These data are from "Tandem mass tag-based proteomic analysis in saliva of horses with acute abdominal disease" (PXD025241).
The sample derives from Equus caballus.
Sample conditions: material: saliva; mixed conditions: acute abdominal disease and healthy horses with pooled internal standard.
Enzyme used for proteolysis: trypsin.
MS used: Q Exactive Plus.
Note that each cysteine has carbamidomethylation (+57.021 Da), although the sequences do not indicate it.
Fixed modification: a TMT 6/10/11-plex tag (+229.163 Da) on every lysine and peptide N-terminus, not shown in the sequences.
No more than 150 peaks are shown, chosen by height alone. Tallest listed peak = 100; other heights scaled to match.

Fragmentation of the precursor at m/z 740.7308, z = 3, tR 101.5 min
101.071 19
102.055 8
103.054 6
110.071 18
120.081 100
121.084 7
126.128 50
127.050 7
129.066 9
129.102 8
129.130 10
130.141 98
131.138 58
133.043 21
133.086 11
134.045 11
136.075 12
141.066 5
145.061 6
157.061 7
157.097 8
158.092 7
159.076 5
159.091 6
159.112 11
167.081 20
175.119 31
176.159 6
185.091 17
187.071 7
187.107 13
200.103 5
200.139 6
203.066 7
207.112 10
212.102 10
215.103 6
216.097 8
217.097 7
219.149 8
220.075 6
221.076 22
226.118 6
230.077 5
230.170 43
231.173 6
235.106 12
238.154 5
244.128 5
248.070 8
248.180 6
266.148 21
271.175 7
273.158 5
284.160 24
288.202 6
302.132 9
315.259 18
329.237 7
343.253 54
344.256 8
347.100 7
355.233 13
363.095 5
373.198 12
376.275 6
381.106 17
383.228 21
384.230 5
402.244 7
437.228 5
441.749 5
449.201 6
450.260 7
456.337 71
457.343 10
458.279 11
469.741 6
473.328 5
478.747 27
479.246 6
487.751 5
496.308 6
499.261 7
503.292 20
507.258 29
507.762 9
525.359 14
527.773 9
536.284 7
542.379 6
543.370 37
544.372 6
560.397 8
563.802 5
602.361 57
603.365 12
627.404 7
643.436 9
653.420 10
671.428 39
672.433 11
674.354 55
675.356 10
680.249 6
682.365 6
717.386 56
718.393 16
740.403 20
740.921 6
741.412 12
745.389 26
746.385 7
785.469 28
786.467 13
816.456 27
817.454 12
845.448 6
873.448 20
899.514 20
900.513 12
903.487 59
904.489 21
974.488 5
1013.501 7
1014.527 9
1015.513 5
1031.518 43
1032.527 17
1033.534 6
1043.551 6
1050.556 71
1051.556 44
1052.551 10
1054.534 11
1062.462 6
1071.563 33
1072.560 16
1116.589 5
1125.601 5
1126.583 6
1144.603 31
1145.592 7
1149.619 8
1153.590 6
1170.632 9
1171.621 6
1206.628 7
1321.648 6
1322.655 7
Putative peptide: ILSQNNN[+0.9840]GVFSVDVTNLR
Confidence: near certain
PTMs: deamidation on N7 | Formula: C93[13C]4H159N26[15N]O32 | Error: -1.9 ppm | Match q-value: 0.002 | Protein: Polymeric immunoglobulin receptor (PIGR, A0A9L0T780) | Residues: 398-415 | Organism: Equus caballus | Neutral mass: 2219.171 Da | Stretches of unproven order: N7-G8
Peak labels: 101.071 is immonium Q | 120.081 is immonium F | 121.084 is immonium F iso1 | 126.128 is tag reporter | 129.102 is GV-CO internal | 129.130 is tag reporter | 130.141 is tag reporter | 131.138 is tag reporter | 157.097 is GV internal | 158.092 is y1-NH3 | 159.112 is SV-CO internal | 175.119 is y1 | 187.107 is SV internal | 207.112 is FS-CO internal | 215.103 is VD internal | 216.097 is SQ internal | 217.097 is FS-H2O internal | 230.077 is NN[+0.9840] internal | 230.170 is tag ion | 231.173 is tag ion iso1 | 235.106 is FS internal | 271.175 is y2-NH3 | 288.202 is y2 | 302.132 is SVD internal | 315.259 is a1 | 343.253 is b1 | 344.256 is b1 iso1 | 402.244 is y3 | 449.201 is FSVD internal | 456.337 is b2 | 457.343 is b2 iso1 | 503.292 is y4 | 525.359 is b3-H2O | 543.370 is b3 | 544.372 is b3 iso1 | 602.361 is y5 | 603.365 is y5 iso1 | 643.436 is a4 | 653.420 is b4-H2O | 671.428 is b4 | 672.433 is b4 iso1 | 717.386 is y6 | 718.393 is y6 iso1 | 785.469 is b5 | 786.467 is b5 iso1 | 816.456 is y7 | 817.454 is y7 iso1 | 899.514 is b6 | 900.513 is b6 iso1 | 903.487 is y8 | 904.489 is y8 iso1 | 1050.556 is y9 | 1051.556 is y9 iso1 | 1052.551 is y9 iso2 | 1054.534 is b8-NH3 | 1071.563 is b8 | 1072.560 is b8 iso1 | 1149.619 is y10 | 1170.632 is b9